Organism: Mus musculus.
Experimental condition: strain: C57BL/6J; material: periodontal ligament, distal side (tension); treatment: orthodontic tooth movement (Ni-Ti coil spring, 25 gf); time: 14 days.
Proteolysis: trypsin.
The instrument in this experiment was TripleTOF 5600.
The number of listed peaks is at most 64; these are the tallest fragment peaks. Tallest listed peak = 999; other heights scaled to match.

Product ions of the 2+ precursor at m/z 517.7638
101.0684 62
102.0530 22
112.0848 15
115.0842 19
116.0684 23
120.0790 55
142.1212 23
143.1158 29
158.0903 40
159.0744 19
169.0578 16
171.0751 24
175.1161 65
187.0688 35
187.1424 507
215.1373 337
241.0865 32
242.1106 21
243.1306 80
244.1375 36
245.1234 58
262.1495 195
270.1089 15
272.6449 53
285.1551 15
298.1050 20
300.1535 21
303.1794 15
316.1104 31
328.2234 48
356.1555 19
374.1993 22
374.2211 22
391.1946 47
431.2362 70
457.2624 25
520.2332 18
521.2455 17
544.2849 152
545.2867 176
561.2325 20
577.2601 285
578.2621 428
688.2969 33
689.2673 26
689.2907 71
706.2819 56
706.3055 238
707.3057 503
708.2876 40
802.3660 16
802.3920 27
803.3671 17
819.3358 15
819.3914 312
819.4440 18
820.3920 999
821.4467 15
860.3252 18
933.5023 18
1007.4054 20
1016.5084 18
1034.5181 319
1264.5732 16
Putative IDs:
  TLLEGEESR isolated at M+1 [0.90]
  TLEM(ox)LQQR [0.05]
The fragments do not clearly separate these candidates.
Molecular formula: C42H72N12O18
Share of listed intensity explained: 71%
Bonds covered: 7 of 8
Order taken from the database: T1-L2
Matched peaks for the first candidate:
820.39,y7 isotope
187.14,a2
707.31,y6 isotope
578.26,y5 isotope
215.14,b2
819.39,y7
577.26,y5
706.31,y6
262.15,y2
175.12,y1
245.12,y2-NH3
328.22,b3
391.19,y3
158.09,y1-NH3
244.14,y2-H2O
688.30,y6-H2O
316.11,internal EGE
689.27,y6-NH3
457.26,b4
300.15,internal LEG
298.11,internal EGE-H2O
520.23,y4
803.37,y7-NH3 isotope
802.37,y7-NH3